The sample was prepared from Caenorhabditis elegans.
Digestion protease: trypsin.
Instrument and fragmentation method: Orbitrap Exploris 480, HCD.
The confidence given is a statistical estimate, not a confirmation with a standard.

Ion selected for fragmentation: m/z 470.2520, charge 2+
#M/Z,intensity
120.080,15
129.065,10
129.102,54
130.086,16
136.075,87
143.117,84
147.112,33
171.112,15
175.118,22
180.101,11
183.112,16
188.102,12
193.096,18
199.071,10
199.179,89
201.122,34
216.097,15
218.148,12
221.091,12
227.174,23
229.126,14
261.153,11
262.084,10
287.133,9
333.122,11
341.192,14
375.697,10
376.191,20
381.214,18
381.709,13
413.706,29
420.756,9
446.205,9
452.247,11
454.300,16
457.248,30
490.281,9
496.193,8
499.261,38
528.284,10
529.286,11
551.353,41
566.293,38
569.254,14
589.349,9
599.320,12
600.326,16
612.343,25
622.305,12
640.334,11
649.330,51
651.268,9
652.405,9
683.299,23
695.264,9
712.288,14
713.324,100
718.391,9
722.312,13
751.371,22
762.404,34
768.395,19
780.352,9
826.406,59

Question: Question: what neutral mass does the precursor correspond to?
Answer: From (m/z − 1.00728) × 2 we get 938.489 Da.

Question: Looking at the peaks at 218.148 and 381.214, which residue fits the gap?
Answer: A gap of 163.066 fits tyrosine (Y), residue mass 163.063.

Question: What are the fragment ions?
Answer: y1 +K (147.112), y2 +A (218.148), y3 +Y (381.214), y4 +A (452.247), y5 +N (566.293), y6 +M(+15.99) (713.324), y7 +L (826.406), y7++ (413.706), b2 +IL (227.174), y1-H2O (129.102), y1-NH3 (130.086), y2-NH3 (201.122), y6-CH4SO (649.330), y7-CH4SO (762.404), y7-CH4SO++ (381.709), a2 (199.179), int. M(+15.99)NA (333.122), int. LM(+15.99)NA (446.205), Y immonium (136.075)

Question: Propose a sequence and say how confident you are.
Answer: ILM(+15.99)NAYAK
Match probability: 99%